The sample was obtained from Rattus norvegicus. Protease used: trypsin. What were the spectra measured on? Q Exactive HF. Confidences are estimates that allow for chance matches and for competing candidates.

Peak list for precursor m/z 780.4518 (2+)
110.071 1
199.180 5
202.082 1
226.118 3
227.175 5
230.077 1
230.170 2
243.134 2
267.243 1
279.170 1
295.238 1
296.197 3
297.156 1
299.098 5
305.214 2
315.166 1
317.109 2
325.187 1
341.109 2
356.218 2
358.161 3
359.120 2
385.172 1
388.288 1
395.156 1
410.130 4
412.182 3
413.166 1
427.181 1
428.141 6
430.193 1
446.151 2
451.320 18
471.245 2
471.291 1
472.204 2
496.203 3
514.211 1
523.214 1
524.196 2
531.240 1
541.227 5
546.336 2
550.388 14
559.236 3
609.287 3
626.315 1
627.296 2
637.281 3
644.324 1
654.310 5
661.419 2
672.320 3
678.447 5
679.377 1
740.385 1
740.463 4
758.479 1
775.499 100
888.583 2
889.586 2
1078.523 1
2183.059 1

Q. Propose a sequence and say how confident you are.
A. ILEDNSIPQVK[TMTpro] 0.99

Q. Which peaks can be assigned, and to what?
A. 775.499: y4; 451.320: y1; 550.388: y2; 654.310: b6-H2O; 199.180: a2; 678.447: y3; 227.175: b2; 299.098: internal-DNS-H2O; 672.320: b6; 226.118: internal-PQ; 358.161: internal-LED; 243.134: internal-LE; 446.151: internal-EDNS; 317.109: internal-DNS; 471.245: b4; 661.419: y3-NH3; 341.109: internal-EDN-H2O; 359.120: internal-EDN; 472.204: internal-LEDN; 305.214: cleaved tag; 889.586: y5 isotope; 356.218: b3; 888.583: y5; 325.187: internal-PQV; 297.156: internal-NSI-H2O; 230.077: internal-DN; 315.166: internal-NSI; 758.479: y4-NH3; 430.193: internal-DNSI; 644.324: a6; 202.082: internal-NS

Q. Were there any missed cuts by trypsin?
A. No.

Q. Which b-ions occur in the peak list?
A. b2, b3, b4 and b6.

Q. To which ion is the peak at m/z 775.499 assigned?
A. The peak at m/z 775.499 belongs to y4, i.e. the last 4 residues (PQVK), charge 1+.